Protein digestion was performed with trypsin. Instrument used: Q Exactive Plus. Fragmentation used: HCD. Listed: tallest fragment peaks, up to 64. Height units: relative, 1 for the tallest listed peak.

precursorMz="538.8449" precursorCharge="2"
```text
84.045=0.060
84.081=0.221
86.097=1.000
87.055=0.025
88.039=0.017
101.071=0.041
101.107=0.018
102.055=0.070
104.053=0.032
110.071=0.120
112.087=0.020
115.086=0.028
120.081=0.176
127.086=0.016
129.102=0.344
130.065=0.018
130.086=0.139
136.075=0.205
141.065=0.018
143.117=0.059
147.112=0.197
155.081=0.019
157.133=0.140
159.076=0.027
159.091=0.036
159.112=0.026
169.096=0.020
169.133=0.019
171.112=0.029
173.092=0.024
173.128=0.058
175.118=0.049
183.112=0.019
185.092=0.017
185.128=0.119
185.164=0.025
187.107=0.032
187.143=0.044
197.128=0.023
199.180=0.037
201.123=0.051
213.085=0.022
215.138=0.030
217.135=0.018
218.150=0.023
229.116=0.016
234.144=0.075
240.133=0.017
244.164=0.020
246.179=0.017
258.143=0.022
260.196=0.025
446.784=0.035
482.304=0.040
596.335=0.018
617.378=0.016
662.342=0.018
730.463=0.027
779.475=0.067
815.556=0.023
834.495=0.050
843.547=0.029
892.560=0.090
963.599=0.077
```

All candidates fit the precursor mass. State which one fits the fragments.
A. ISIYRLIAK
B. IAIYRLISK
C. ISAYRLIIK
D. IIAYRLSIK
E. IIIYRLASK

Select B (IAIYRLISK). Compare the matched b and y ions: 5 for A, 11 for B, 5 for C, 7 for D and 5 for E.

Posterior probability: 99%
Fragment matches:
- imm K-NH3, 84.08
- imm L/I, 86.10
- imm K, 101.11
- imm R-NH3, 112.09
- y1-H2O, 129.10
- y1-NH3, 130.09
- imm Y, 136.08
- y1, 147.11
- a2, 157.13
- IS-CO internal, 173.13
- IS-H2O internal, 183.11
- b2, 185.13
- IS internal, 201.12
- y2, 234.14
- y7++, 446.78
- y8++, 482.30
- b5, 617.38
- b6, 730.46
- y6, 779.48
- a7, 815.56
- b7, 843.55
- y7, 892.56
- y8, 963.60